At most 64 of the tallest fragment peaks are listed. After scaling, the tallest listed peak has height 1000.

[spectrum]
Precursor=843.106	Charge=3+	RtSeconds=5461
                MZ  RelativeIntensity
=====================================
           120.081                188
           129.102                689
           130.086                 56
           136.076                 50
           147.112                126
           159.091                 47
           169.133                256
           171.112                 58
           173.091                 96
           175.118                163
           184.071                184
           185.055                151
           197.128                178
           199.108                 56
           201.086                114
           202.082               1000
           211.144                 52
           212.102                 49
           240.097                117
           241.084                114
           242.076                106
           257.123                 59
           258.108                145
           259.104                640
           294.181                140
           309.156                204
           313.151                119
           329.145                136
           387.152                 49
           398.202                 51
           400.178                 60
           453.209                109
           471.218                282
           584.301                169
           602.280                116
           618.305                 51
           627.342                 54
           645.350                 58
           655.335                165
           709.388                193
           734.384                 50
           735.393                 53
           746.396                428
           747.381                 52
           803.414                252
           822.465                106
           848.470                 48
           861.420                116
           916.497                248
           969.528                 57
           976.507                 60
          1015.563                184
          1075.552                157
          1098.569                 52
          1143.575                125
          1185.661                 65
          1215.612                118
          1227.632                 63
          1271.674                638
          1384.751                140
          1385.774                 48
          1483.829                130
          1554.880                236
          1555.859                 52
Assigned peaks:
mz,ion
147.112,y1 +K
645.350,y5
746.396,y6 +T
861.420,y7 +D
1075.552,y9 +TL
1271.674,y11 +PV
1384.751,y12 +L
1483.829,y13 +V
1554.880,y14 +A
202.082,b2 +NS
259.104,b3 +G
129.102,y1-H2O
130.086,y1-NH3
627.342,y11-H2O++
184.071,b2-H2O
185.055,b2-NH3
242.076,b3-NH3
169.133,int(PV-CO)
171.112,int(AV)
197.128,int(PV)
199.108,int(TP)
211.144,int(LP)
329.145,int(PSGS)
400.178,int(PSGSA)
471.218,int(PSGSAA)
Putative IDs:
1. NSGMPSGSAAIAVLPVTLDTPMNRK (90%)
Formula: C107H183N31O35S2
Calculated mass: 2526.2934 Da
Share of listed intensity explained: 59%
Bonds covered: 11 of 24
Species: Felis catus
Measured neutral mass: 2526.296 Da
Stretches of unproven order: N1-S2, M4-I11, P15-V16, T17-L18, P21-R24

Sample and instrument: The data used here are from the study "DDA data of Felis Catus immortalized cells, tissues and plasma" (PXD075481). The sample under study is from Felis catus. Proteolysis was carried out with trypsin. Instrument: Q Exactive HF, HCD.